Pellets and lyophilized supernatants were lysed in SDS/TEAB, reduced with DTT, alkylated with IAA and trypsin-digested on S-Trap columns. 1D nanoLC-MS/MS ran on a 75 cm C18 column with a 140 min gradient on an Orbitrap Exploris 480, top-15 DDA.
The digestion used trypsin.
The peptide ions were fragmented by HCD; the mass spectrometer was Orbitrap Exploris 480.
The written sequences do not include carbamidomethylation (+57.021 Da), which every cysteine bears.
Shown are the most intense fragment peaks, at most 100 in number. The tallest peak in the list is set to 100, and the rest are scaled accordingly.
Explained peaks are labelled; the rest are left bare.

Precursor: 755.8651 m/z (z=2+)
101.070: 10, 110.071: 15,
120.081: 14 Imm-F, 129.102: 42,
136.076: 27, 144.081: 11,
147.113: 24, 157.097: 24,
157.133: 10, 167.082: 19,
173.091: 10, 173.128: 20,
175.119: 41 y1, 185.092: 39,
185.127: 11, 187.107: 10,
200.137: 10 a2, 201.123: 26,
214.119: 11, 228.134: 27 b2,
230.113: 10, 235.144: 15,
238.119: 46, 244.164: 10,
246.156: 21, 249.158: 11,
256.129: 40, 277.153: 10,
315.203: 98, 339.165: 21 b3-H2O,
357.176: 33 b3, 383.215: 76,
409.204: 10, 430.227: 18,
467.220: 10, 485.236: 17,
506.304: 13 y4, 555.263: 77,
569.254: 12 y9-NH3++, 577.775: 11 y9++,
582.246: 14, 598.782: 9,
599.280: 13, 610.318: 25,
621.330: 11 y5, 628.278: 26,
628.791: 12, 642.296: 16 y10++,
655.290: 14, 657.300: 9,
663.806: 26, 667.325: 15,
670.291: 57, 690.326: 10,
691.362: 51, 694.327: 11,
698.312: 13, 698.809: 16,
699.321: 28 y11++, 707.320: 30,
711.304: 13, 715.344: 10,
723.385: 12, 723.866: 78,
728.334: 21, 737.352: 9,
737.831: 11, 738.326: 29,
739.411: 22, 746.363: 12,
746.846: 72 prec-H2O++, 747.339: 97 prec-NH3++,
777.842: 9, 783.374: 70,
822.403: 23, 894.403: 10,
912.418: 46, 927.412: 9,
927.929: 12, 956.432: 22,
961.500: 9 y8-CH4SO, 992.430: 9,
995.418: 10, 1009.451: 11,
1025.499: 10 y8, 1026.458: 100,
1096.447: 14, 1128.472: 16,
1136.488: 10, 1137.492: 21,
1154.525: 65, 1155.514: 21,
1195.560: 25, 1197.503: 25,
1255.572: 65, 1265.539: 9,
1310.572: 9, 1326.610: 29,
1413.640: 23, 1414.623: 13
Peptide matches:
1. INEEEM[+15.9949]KDAFLR, probability 99%
Modified residues: oxidation on M6
Elemental formula: C64H103N17O23S
Monoisotopic mass: 1509.7133 Da
Error: +1.5 ppm
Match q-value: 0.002
Precursor neutral mass: 1509.716 Da
Order not shown by the fragments: E5-K7, A9-L11